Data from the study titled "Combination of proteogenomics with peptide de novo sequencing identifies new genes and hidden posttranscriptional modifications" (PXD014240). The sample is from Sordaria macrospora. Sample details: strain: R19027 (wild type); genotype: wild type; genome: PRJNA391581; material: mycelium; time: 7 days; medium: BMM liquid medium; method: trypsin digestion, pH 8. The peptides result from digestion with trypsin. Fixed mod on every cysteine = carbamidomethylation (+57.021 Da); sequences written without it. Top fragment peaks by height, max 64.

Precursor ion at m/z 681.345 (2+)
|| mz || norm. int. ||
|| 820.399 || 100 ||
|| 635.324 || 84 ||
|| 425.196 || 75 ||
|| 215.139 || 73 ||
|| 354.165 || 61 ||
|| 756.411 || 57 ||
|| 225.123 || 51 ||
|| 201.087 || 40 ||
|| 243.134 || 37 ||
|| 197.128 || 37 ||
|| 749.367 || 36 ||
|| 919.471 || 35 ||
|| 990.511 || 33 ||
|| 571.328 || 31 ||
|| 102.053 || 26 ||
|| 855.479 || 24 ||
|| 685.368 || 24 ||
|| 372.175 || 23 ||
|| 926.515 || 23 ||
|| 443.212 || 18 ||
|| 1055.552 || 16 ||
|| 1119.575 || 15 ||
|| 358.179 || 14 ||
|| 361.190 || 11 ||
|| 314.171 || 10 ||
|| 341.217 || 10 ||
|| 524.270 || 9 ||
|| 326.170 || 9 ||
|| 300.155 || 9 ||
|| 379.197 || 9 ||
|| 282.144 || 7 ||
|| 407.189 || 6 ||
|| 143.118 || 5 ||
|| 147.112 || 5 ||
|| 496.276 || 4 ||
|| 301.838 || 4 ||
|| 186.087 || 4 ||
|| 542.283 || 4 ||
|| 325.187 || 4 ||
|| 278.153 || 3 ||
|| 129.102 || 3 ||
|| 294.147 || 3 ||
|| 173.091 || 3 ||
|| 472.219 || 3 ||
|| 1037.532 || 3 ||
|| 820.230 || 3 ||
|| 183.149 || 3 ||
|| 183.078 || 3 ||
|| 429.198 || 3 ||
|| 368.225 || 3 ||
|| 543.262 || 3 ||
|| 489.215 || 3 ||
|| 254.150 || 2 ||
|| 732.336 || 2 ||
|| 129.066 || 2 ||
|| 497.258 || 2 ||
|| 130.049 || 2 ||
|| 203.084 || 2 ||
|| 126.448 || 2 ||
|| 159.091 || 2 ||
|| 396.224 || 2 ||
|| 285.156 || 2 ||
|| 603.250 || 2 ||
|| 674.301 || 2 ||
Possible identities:
1) ELEAVANPIM[+15.9949]MK | 0.50
2) ELEAVANPIMM[+15.9949]K | 0.50
Localization is not certain.
From protein: Heat shock protein 70 (SMACR_08900, A0A8S8ZGZ7) | Protein positions: 597-608 | Taxon: Sordaria macrospora | Precursor neutral mass: 1360.675 Da
Peak annotations for the first candidate:
820.40,y7
635.32,y5
215.14,a2
354.17,b3-H2O
756.41,y7-CH4SO
225.12,b2-H2O
201.09,internal EA
243.13,b2
749.37,y6
919.47,y8
990.51,y9
571.33,y5-CH4SO
102.05,a1
855.48,y8-CH4SO
685.37,y6-CH4SO
372.18,b3
926.52,y9-CH4SO
443.21,b4
1055.55,y10-CH4SO
358.18,internal PIM[+15.9949]
361.19,y3-CH4SO
314.17,internal LEA
524.27,b5-H2O
300.16,internal EAV
282.14,internal EAV-H2O
147.11,y1
186.09,internal AN
542.28,b5
325.19,internal NPI
278.15,y2
129.10,y1-H2O
173.09,internal EA-CO
472.22,internal NPIM[+15.9949]
183.08,internal EA-H2O
732.34,y6-NH3
396.22,internal ANPI
285.16,internal VAN